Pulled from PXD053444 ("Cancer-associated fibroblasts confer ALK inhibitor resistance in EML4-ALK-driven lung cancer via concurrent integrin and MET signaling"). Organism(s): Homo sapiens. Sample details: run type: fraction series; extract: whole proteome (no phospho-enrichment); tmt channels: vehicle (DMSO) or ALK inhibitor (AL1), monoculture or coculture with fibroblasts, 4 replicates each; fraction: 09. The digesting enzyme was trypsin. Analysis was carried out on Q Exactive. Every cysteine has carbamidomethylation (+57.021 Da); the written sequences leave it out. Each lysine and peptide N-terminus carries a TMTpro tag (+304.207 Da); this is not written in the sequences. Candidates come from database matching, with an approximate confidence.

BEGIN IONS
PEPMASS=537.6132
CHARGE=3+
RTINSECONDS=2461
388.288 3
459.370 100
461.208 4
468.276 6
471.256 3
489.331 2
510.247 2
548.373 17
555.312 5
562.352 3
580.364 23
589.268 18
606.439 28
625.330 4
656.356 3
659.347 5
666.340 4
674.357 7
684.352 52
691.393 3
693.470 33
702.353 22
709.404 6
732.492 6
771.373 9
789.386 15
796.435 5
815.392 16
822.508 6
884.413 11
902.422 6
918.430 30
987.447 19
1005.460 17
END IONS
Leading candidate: YSEMSEEK, probability 99%
PTMs: only the fixed ones
Chemical formula: C57[13C]14H113N11[15N]4O24S
Matched intensity: 29%
Backbone bonds with an ion: 6 of 7
Protein: U2 snRNP-associated SURP motif-containing protein (U2SURP, O15042)
Protein positions: 833-840
Organism: Homo sapiens
Observed mass: 1609.818 Da
Order not shown by the fragments: E7-K8
Interpreted peaks: {"580.364": "y2", "709.404": "y3", "796.435": "y4", "468.276": "b1", "555.312": "b2", "684.352": "b3", "815.392": "b4", "902.422": "b5", "562.352": "y2-H2O", "691.393": "y3-H2O", "666.340": "b3-H2O", "884.413": "b5-H2O", "656.356": "a3"}